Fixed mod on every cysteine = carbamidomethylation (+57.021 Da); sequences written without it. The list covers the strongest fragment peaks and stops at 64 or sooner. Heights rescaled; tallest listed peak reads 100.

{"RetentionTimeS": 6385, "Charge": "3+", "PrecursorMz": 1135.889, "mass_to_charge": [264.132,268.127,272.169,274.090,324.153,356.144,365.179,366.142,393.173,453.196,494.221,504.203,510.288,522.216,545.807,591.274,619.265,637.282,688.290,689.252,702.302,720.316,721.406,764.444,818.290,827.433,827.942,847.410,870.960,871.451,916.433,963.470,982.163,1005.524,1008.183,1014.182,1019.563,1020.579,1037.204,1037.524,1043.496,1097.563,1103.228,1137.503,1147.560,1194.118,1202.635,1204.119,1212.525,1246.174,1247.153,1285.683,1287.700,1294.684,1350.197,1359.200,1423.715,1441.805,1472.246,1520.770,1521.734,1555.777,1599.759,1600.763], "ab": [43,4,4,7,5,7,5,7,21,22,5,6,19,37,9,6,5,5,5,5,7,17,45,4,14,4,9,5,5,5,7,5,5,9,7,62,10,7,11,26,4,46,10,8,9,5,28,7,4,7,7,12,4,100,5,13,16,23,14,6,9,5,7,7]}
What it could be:
- TPSPPEEPS(ph)PLPSPTASPN(deam)HTLAPASPAPARPR (strong)
Molecular formula: C146H230N41O51P; Share of listed intensity explained: 39%; Bonds covered: 10 of 32
Assignments: 272.17 = y2; 764.44 = y7; 1019.56 = y10; 510.29 = y10^2+; 545.81 = y11^2+; 1441.81 = y14; 721.41 = y14^2+; 827.43 = y16^2+; 870.96 = y17^2+; 1005.52 = y20^2+; 1097.56 = y22^2+; 1202.64 = y24^2+; 1212.53 = b11; 1287.70 = y13-NH3; 1194.12 = y24-NH3^2+; 1285.68 = y26-H3PO4^2+; 1350.20 = y27-H3PO4^2+; 268.13 = b3-H2O; 365.18 = b4-H2O; 591.27 = b6-H2O; 720.32 = b7-H2O; 1103.23 = parent-H3PO4^3+; 324.15 = internal PPE; 356.14 = internal PEE; 453.20 = internal PPEE; 637.28 = internal PSPPEE; 827.94 = y16^2+ iso1

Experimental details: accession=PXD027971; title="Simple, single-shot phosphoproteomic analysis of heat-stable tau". The study covers Macaca mulatta and Rattus norvegicus. Recorded for this sample: material: dorsolateral prefrontal cortex; time: 15.5 years of age; age group: young; extract: heat-stable fraction, TiO2 phosphopeptide enrichment. The digesting enzyme was trypsin. The mass spectrometer was Q Exactive.